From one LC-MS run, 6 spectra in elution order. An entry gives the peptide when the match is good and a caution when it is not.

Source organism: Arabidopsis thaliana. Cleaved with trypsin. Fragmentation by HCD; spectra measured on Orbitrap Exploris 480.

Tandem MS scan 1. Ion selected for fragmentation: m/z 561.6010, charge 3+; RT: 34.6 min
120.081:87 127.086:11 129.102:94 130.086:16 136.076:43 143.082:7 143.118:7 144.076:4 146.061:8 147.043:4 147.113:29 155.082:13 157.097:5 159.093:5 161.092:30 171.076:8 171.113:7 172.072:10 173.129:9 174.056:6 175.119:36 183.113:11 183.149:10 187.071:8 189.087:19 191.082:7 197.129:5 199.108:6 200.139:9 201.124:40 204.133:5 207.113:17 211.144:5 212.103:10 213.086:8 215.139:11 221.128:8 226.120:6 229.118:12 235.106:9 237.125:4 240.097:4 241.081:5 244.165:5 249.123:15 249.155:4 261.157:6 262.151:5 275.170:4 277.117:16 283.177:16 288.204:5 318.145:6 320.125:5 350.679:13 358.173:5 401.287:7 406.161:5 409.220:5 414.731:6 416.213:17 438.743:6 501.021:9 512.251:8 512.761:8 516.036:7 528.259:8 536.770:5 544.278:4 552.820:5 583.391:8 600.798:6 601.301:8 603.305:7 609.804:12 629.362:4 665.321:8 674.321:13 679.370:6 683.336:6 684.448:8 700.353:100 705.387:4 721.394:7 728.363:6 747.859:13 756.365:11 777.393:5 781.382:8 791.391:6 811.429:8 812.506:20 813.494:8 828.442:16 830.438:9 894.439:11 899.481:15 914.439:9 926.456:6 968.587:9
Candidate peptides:
- TSFEEW(+3.99)AKPGHFSR (confidence 85%)
- something unlisted (confidence 15%)
PTMs: oxidation to kynurenine on W6; Chemical formula: C76H107N21O23; Calculated mass: 1681.7849 Da
Annotation: imm F 120.081 | imm W 159.093 | a2 161.092 | b2-H2O 171.076 | y1 175.119 | b2 189.087 | y2 262.151 | internal KPG 283.177 | b3-H2O 318.145 | y6++ 350.679 | internal FEE 406.161 | y3 409.220 | y7++ 414.731 | y4-H2O 528.259 | y9-NH3++ 536.770 | y10-H2O++ 600.798 | y10-NH3++ 601.301 | y5 603.305 | y10++ 609.804 | y11-H2O++ 665.321 | y11++ 674.321 | y6-NH3 683.336 | y6 700.353 | y12++ 747.859 | y7-NH3 811.429 | y7 828.442 | y8 899.481

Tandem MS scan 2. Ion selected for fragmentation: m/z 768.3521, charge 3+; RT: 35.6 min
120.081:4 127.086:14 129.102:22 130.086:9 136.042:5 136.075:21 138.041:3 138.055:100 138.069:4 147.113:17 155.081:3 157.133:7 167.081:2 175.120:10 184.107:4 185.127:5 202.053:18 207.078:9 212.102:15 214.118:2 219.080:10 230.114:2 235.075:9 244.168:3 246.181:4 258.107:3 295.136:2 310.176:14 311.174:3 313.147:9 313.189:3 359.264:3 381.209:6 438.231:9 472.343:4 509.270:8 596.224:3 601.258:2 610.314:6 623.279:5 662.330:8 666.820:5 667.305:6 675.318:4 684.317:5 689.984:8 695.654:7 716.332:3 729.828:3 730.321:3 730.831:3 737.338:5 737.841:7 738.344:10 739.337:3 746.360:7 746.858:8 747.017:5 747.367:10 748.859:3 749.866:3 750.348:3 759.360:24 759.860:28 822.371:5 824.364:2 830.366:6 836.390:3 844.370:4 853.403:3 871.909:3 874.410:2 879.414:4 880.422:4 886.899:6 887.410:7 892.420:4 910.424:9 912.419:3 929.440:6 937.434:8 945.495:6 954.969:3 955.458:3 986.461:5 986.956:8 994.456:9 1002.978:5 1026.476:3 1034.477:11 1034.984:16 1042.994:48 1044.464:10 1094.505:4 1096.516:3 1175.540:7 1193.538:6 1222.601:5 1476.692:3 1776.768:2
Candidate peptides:
- AM(+15.99)PNTLM(+31.99)FRPADGNETAGAYK (confidence 90%)
PTMs: oxidation on M2 and dioxidation on M7; Chemical formula: C97H151N27O34S2; Calculated mass: 2302.0358 Da
Annotation: imm F 120.081 | y1-H2O 129.102 | y1-NH3 130.086 | imm Y 136.075 | y1 147.113 | b2-CH4SO 155.081 | internal TAG-H2O 212.102 | b2 219.080 | internal TAG 230.114 | internal PNT-H2O 295.136 | y2 310.176 | internal PNT 313.147 | y3 381.209 | y4 438.231 | y5 509.270 | y6 610.314 | y13-NH3++ 666.820 | y13++ 675.318 | precursor-CH4SO+++ 747.017 | y14++ 748.859 | y15++ 830.366 | y8-NH3 836.390 | y8 853.403 | y9-H2O 892.420 | y9 910.424 | y17++ 937.434 | y18++ 994.456 | y19-NH3++ 1034.477 | y19-NH3++ iso1 1034.984 | y19++ 1042.994 | y12-H2O 1175.540 | y12 1193.538 | b16-H2O 1776.768

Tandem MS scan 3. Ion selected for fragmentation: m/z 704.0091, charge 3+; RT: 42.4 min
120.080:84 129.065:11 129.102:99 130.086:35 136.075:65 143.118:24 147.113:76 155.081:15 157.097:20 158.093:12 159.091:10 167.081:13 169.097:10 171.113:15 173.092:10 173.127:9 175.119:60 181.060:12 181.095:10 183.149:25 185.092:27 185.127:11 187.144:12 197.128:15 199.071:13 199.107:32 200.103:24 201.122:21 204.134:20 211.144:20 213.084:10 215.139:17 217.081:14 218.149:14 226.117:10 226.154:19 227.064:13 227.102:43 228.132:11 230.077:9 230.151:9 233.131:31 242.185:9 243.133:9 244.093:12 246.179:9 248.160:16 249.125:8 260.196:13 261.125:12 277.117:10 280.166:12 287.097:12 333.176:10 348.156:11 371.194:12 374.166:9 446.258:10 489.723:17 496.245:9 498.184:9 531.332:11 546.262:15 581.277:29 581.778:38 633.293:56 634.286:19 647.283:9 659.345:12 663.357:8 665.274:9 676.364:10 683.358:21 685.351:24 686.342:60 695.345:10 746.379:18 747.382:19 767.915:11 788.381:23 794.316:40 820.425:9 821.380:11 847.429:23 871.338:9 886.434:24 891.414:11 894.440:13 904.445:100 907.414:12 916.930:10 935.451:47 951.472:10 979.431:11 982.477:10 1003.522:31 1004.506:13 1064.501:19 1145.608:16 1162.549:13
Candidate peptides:
- M(+15.99)ISTSEEIAQVGTISANGER via the M+1 peak (confidence 99%)
PTMs: oxidation on M1; Chemical formula: C85H145N25O35S; Calculated mass: 2108.0056 Da
Annotation: y1-NH3 158.093 | y1 175.119 | y3++ 181.095 | b2-CH4SO 197.128 | a2 233.131 | b2 261.125 | b3 348.156 | y5 546.262 | y6 633.293 | b6-H2O 647.283 | b6 665.274 | y7 746.379 | y7 iso1 747.382 | b7 794.316 | y8 847.429 | y9-H2O 886.434 | y9 904.445 | b8 907.414 | y10 1003.522

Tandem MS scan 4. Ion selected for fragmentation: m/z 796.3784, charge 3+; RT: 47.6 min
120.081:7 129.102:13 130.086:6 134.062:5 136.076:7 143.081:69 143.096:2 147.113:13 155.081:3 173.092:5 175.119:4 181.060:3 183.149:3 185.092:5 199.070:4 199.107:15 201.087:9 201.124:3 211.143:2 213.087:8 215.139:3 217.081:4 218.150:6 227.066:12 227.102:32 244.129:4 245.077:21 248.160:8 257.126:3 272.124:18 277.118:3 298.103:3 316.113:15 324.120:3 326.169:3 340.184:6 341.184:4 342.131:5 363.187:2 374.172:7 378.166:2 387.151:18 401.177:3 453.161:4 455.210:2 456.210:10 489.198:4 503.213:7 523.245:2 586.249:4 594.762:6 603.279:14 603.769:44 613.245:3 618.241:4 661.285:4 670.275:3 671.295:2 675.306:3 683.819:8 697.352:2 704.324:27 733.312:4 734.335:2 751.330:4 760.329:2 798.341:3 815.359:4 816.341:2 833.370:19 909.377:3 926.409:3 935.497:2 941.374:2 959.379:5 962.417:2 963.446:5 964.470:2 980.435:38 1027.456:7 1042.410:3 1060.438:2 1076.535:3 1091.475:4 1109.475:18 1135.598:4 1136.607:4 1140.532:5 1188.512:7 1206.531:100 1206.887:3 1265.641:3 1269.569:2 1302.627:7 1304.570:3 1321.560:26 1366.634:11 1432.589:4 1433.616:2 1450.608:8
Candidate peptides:
- GSQQYSALSVPELTQQM(+15.99)W(+3.99)DAK (confidence 40%)
- something unlisted (confidence 60%)
Annotation: y1-H2O 129.102 | y1-NH3 130.086 | imm Y 136.076 | y1 147.113 | y2-NH3 201.124 | y2 218.150 | b4 401.177 | y4 523.245 | y5 670.275 | y11-NH3++ 675.306 | y11++ 683.819 | y6 798.341 | y7-NH3 909.377 | y7 926.409 | y8-CH4SO 963.446 | y8 1027.456 | y9-CH4SO 1076.535 | y9 1140.532 | y10 1269.569 | y11-CH4SO 1302.627 | y11 1366.634

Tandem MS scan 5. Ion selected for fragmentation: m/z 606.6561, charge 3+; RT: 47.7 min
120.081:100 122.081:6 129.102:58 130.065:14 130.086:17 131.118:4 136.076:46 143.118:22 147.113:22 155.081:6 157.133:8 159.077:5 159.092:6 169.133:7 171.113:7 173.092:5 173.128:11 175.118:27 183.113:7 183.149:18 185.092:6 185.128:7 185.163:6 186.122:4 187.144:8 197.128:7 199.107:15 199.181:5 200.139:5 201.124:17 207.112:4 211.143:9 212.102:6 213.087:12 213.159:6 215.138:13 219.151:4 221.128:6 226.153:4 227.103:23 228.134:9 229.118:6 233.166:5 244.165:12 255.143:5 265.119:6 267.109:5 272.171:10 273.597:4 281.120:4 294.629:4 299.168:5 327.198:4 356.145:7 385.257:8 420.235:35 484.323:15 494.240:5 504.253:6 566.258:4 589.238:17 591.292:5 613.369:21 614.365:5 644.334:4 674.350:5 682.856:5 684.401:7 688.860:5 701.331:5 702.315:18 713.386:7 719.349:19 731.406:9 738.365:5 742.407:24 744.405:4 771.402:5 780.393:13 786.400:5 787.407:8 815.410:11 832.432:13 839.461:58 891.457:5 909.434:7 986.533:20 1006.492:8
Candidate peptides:
- QPHENLIFPEEVLPR (confidence 99%)
PTMs: none; Chemical formula: C83H128N22O24; Calculated mass: 1816.9472 Da; Peptide ends: one end was not made by the enzyme
Annotation: imm F 120.081 | y1 175.118 | y2-NH3 255.143 | y2 272.171 | b5-H2O++ 294.629 | internal PEE 356.145 | y3 385.257 | y7++ 420.235 | y4 484.323 | b5-NH3 589.238 | internal PHENL 591.292 | y5 613.369 | b6-H2O 701.331 | b6-NH3 702.315 | b6 719.349 | y6 742.407 | b7-NH3 815.410 | b7 832.432 | y7 839.461 | y8 986.533

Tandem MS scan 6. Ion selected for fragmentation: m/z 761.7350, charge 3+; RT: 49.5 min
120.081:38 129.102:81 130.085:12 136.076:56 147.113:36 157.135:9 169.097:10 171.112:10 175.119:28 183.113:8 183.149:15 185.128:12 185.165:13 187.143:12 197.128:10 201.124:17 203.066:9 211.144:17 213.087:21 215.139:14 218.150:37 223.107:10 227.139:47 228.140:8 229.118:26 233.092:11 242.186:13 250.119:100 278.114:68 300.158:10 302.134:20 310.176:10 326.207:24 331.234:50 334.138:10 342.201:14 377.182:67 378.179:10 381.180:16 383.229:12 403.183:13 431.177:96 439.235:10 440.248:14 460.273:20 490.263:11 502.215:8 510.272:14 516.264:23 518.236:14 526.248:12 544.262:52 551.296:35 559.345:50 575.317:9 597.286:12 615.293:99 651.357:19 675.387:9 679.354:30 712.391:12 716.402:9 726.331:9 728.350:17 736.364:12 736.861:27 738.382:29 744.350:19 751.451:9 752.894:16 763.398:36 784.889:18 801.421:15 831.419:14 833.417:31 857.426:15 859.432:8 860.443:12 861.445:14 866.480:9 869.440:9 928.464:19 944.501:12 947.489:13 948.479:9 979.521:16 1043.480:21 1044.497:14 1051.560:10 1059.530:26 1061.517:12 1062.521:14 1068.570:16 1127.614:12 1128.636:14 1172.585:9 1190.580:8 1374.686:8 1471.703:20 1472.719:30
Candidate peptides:
- NYVLKPPPFALDALEPHM(+15.99)SK (confidence 98%)
PTMs: oxidation on M18; Chemical formula: C106H163N25O29S; Calculated mass: 2282.1769 Da; Peptide ends: one end was not made by the enzyme
Annotation: imm F 120.081 | y1-H2O 129.102 | y1-NH3 130.085 | imm Y 136.076 | y1 147.113 | a2 250.119 | b2 278.114 | b3 377.182 | y3 381.180 | internal PPPF 439.235 | b4 490.263 | internal PPPFA 510.272 | y4 518.236 | y5-CH4SO 551.296 | y5-H2O 597.286 | y5 615.293 | y6-H2O 726.331 | y13++ 736.364 | y14-CH4SO++ 752.894 | y14++ 784.889 | y15-CH4SO++ 801.421 | y15++ 833.417 | y7 857.426 | y8 928.464 | y9 1043.480 | b10 1127.614 | y12 1374.686 | y13 1471.703